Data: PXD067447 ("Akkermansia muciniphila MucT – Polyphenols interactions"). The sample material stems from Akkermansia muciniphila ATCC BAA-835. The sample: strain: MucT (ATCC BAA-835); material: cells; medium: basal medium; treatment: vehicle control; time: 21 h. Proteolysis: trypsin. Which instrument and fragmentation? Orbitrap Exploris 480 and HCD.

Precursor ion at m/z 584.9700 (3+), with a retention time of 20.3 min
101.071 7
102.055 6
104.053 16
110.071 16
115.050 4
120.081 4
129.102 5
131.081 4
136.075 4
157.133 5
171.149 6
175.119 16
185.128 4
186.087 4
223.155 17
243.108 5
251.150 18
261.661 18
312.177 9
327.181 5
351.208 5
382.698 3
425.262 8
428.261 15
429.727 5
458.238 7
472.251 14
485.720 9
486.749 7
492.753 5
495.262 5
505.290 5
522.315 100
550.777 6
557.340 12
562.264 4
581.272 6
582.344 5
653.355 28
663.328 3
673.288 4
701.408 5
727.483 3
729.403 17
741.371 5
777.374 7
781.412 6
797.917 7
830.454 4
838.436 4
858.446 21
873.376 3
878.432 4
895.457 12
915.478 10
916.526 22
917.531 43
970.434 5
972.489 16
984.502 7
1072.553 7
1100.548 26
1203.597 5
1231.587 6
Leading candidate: GTIRPGFEGGQMPLHR
Posterior probability: 99%
Other contenders: none
Formula: C76H121N25O21S | Monoisotopic mass: 1751.8890 Da | Error: -0.4 ppm | Matched intensity: 71% | Bond coverage: 12 of 15 | Protein match: Large ribosomal subunit protein uL15 (rplO, B2UQM8) | Location: 45-60 | Order not shown by the fragments: G1-T2, P5-F7
Peak annotations:
y_1	175.119
y_2	312.177
y_3	425.262
y_4	522.315
y_4++	261.661
y_5	653.355
y_5++	327.181
y_6	781.412
y_7	838.436
y_8	895.457
y_12++	663.328
y_13++	741.371
y_14++	797.917
b_4	428.261
b_7	729.403
b_8	858.446
b_8++	429.727
b_9++	458.238
b_10	972.489
b_10++	486.749
b_11	1100.548
b_11++	550.777
b_12	1231.587
y_4-NH3	505.290
y_6-NH3++	382.698
y_8-NH3	878.432
a_2	131.081
a_7	701.408
a_8	830.454
a_11	1072.553
a_12	1203.597
internal-GG	115.050
internal-GQ	186.087
internal-LH-CO	223.155
internal-GGQ	243.108
internal-LH	251.150
immonium Q	101.071
immonium E	102.055
immonium M	104.053
immonium H	110.071
immonium F	120.081